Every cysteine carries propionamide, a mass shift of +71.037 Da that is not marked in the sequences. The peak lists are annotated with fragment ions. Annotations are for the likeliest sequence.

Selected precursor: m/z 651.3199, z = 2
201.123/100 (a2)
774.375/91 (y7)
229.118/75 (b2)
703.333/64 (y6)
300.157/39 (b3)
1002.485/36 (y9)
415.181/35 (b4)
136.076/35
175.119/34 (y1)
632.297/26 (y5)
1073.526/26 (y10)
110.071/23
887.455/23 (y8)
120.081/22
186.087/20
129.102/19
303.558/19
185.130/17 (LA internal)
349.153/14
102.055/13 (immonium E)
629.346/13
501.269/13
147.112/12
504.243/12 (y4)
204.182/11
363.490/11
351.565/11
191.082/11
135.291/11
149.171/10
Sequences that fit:
- DLADLAAQEAER [very strong]
Modified residues: none; Share of listed intensity explained: 70%; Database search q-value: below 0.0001; Taxon: Bos taurus; Precursor neutral mass: 1300.625 Da; Order not shown by the fragments: D1-L2, E9-E11

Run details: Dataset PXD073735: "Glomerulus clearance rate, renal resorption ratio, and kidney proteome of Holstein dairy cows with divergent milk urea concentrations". Organism(s): Bos taurus. Conditions of this sample: strain: German Holstein; material: kidney cortex and medulla; medium: total mixed ration, 15% crude protein. Protein cleavage by trypsin. The spectra were recorded on Q Exactive HF.